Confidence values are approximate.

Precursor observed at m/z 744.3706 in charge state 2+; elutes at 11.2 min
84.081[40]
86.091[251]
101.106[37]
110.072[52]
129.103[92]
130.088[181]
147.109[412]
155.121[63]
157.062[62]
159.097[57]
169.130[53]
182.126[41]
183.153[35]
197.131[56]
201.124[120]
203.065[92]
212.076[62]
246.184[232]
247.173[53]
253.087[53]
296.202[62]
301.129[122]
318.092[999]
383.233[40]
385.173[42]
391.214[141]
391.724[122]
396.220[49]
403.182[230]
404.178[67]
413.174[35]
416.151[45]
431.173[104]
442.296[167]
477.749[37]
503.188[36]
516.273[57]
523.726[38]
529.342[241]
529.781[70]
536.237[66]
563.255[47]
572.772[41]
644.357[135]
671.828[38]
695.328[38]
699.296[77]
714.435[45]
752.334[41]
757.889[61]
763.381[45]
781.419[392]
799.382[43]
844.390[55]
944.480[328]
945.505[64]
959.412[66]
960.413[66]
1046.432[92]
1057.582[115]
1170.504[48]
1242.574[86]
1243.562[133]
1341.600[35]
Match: SDDIIYHDSPVVK
Estimated confidence: 99%
PTMs: none | Molecular formula: C66H102N16O23 | Intensity explained: 72% | Cleavages seen: 10 of 12 | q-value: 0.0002 | Source protein: Cytochrome b-c1 complex subunit 7 (102655970, A0A7M7GZW5) | Position in protein: 49-61 | Species: Apis mellifera | Neutral mass: 1486.727 Da
Peak labels: 84.081: imm. K-NH3, 101.106: imm. K, 110.072: imm. H, 129.103: y1-H2O, 130.088: y1-NH3, 147.109: y1, 169.130: PV-CO internal, 197.131: PV internal, 203.065: b2, 246.184: y2, 301.129: YH internal, 318.092: b3, 383.233: SPVV internal, 391.214: y7^2, 403.182: a4, 404.178: a4 13C, 413.174: b4-H2O, 416.151: YHD internal, 431.173: b4, 442.296: y4, 503.188: YHDS internal, 523.726: b9^2, 529.342: y5, 563.255: b10-H2O^2, 644.357: y6, 763.381: y7-H2O, 781.419: y7, 844.390: b7, 944.480: y8, 959.412: b8, 960.413: b8 13C, 1046.432: b9, 1057.582: y9, 1242.574: b11, 1341.600: b12

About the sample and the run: Organism of origin: Apis mellifera. Recorded for this sample: material: sperm; time: adult male, 2-3 weeks after emergence; method: MudPIT, strong cation exchange then C18, Agilent QTOF. Digest: trypsin.